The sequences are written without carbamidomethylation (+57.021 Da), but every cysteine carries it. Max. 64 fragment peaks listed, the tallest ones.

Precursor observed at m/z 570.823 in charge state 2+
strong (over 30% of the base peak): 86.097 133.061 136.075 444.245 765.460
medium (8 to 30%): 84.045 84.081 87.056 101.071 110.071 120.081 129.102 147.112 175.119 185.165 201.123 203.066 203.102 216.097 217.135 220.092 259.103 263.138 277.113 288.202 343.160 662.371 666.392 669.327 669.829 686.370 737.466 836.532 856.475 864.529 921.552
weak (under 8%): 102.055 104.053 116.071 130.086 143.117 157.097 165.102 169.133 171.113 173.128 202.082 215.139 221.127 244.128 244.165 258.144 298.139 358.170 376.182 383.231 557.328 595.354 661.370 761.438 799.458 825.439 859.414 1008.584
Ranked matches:
- DRLPLAVVGSN, 0.99
Mods: none
Elemental formula: C49H85N15O16
Matched intensity: 44%
Bond coverage: 6 of 10
Protein's organism: Mus musculus
Precursor neutral mass: 1139.631 Da
Termini: one end was not made by the enzyme
Annotated peaks: 86.10 is immonium L/I, 133.06 is y1, 765.46 is b7, 666.39 is b6, 864.53 is b8, 737.47 is a7, 836.53 is a8, 220.09 is y2, 259.10 is y3-18, 87.06 is immonium N, 277.11 is y3, 921.55 is b9, 203.07 is y2-17, 202.08 is y2-18, 376.18 is y4, 358.17 is y4-18, 595.35 is b5, 244.13 is internal VGS, 383.23 is b7^2, 1008.58 is b10

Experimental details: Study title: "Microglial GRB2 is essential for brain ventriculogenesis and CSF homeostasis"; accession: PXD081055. The sample under study is from Mus musculus. Recorded for this sample: material: whole brain; genotype: microglia-specific Grb2 knockout (Cx3cr1-Cre Grb2 fl/fl); health: hydrocephalus. Proteolytic enzyme: trypsin. Spectra were acquired by HCD fragmentation; the instrument was Q Exactive Plus.